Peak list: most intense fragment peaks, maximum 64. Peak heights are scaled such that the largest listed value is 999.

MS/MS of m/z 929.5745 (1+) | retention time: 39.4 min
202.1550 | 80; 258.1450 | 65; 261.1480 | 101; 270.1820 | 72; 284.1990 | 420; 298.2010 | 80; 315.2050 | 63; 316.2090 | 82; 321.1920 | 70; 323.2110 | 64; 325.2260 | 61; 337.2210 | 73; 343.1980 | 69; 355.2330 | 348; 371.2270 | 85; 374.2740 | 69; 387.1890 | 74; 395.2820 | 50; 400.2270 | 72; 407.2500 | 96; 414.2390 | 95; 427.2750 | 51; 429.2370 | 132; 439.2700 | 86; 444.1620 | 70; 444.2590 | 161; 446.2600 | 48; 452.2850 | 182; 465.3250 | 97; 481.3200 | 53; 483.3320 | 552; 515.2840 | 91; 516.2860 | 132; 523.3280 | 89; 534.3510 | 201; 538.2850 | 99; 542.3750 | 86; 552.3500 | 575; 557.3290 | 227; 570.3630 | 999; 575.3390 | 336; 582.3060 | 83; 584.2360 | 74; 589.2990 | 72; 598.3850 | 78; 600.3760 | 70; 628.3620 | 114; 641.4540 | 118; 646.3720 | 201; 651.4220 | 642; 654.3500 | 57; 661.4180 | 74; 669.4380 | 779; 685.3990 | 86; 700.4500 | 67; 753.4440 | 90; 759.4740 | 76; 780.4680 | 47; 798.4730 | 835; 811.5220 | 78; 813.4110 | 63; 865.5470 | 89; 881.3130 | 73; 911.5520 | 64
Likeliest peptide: GLIAKSVEI
Confidence in the match: 99%
Close rivals: -
Formula: C42H76N10O13
Intensity explained: 65%
Backbone bonds with an ion: 7 of 8
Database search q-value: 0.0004
Protein match: Zinc finger protein 292 (ZNF292, O60281)
Organism: Homo sapiens
Precursor neutral mass: 928.567 Da
Order taken from the database: G1-L2
Fragment ions:
261.1480 → y2
284.1990 → b3
315.2050 → KSV internal
337.2210 → b4-H2O
355.2330 → b4
429.2370 → y4-H2O
465.3250 → b5-H2O
483.3320 → b5
542.3750 → a6
552.3500 → b6-H2O
557.3290 → y5-H2O
570.3630 → b6
575.3390 → y5
628.3620 → y6-H2O
646.3720 → y6
651.4220 → b7-H2O
669.4380 → b7
759.4740 → y7
780.4680 → b8-H2O
798.4730 → b8
911.5520 → parent-H2O

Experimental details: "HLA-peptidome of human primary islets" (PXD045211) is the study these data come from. Sample origin: Homo sapiens. Recorded for this sample: material: pancreatic islets; clinical group: non-diabetic donor; treatment: none (untreated); extract: HLA class I-bound peptides (W6/32 immunoprecipitation). Was there a digestion step? No, the peptides were measured without protease treatment. The mass spectrometer was timsTOF SCP.